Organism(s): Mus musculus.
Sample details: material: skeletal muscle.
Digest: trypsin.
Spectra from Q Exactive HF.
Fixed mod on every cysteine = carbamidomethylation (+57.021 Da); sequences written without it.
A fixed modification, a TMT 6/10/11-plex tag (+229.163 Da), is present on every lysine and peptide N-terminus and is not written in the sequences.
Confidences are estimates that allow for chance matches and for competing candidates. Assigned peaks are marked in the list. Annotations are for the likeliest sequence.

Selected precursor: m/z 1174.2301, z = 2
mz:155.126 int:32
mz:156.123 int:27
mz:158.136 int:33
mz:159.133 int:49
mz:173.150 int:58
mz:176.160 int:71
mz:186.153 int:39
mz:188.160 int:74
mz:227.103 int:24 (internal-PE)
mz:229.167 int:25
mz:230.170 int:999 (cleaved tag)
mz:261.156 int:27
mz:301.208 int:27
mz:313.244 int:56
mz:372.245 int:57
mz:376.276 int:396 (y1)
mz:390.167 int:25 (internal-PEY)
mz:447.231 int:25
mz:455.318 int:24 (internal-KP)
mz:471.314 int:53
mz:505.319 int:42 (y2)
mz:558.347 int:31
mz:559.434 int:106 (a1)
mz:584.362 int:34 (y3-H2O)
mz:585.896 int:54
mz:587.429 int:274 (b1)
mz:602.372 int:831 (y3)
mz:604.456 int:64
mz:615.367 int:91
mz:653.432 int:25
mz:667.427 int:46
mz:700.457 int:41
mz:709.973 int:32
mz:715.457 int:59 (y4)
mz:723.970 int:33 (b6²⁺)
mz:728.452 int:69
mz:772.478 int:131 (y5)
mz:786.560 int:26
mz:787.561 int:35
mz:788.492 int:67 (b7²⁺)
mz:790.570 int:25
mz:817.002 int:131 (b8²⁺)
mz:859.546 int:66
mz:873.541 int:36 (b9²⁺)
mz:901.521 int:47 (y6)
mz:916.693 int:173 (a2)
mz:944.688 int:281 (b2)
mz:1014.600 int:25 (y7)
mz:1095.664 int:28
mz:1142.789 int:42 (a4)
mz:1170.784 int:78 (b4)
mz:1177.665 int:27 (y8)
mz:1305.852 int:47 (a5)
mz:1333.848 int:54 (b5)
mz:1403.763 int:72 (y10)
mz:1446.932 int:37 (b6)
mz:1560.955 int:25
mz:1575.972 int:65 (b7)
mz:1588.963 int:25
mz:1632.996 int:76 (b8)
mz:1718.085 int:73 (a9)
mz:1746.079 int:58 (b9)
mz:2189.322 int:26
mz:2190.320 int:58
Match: KKPEYLEGLPEK (confident, 99%)
Modified residues: only the fixed ones; Calculated monoisotopic mass: 2346.4334 Da; Backbone bonds with an ion: 10 of 11; Observed mass: 2346.446 Da; Residues whose order the peaks leave open: P3-E4